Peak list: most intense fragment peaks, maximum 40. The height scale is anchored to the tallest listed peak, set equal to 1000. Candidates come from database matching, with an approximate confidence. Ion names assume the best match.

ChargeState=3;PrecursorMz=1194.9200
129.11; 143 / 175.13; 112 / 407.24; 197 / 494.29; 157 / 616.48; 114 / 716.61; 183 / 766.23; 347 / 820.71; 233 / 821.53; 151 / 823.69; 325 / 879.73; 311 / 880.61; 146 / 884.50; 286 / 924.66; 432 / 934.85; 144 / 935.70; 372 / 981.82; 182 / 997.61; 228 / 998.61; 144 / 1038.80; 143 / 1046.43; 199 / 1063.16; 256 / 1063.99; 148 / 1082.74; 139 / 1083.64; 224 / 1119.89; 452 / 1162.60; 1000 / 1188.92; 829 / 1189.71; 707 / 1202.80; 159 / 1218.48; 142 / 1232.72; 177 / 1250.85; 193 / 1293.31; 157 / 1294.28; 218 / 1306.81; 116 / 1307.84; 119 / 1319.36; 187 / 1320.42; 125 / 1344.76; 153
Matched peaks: a1 or y1-H2O 129.11 | y3 407.24 | y4 494.29 | b11^2+ 616.48 | b13^2+ 716.61 | b14^2+ 766.23 | b15^2+ 823.69 | b8 884.50 | b17^2+ 924.66 | b9 997.61 | b9 13C 998.61 | y11 1083.64 | b20^2+ 1119.89 | prec-H2O^3+ 1188.92 | b22^2+ 1250.85 | b23^2+ 1294.28 | y13 1344.76
Proposed sequence: RGQLGEKDLPHSLVDSDN[Deamidated]YLNFSSLSSGASPYK
How sure: possible, 45%
Runners-up: RGQLGEKDLPHSLVDSDNYLNFSSLSSGASPYK via the M+1 peak, unlikely, 20%; RGQ[Deamidated]LGEKDLPHSLVDSDNYLNFSSLSSGASPYK, unlikely, 5%

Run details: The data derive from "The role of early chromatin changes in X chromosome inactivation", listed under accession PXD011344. Species: Mus musculus. Sample details: strain: TX1072 female embryonic stem cell line or derived clone; material: embryonic stem cell nuclear extract; extract: anti-FLAG immunoprecipitation, on-bead digest. The digestion used trypsin. Note that the data were acquired on Orbitrap Fusion with HCD fragmentation. Low-resolution MS/MS; allow 0.5 m/z on fragment masses.